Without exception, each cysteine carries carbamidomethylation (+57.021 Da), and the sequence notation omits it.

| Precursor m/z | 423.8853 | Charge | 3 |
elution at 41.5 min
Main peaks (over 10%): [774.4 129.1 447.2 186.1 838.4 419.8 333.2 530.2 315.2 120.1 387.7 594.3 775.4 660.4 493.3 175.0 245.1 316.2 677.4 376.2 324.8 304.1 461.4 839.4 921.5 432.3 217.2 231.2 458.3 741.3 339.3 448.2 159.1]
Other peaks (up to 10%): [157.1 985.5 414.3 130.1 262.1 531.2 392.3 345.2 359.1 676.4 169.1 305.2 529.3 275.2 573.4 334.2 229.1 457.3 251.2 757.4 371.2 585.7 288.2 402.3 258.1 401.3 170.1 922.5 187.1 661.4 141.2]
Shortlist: {"VGKFPFM[Oxidation]ANSR": "99%"}
Calculated monoisotopic mass: 1268.6336 Da | Error: +0.4 ppm | Share of listed intensity explained: 43% | Cleavages seen: 10 of 10 | Measured neutral mass: 1268.634 Da | Stretches of unproven order: none
Assignments: 120.1 immonium F; 129.1 a2; 157.1 b2; 175.0 y1; 245.1 y2-17; 262.1 y2; 359.1 y3-17; 371.2 y6(2+); 376.2 y3; 414.3 b4-18; 419.8 y7(2+); 432.3 b4; 447.2 y4; 448.2 y4 M+1; 493.3 y8(2+); 529.3 b5; 585.7 y10(2+); 594.3 y5; 676.4 b6; 741.3 y6; 838.4 y7; 839.4 y7 M+1; 985.5 y8

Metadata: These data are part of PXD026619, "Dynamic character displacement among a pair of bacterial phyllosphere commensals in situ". The study's record names Rhizobium sp. Leaf68 and Sphingomonas sp. Leaf257. The protein sample was treated with trypsin for digestion. The instrument was Orbitrap Fusion, and the fragmentation method was HCD. Expect fragment mass errors of up to 0.5 m/z.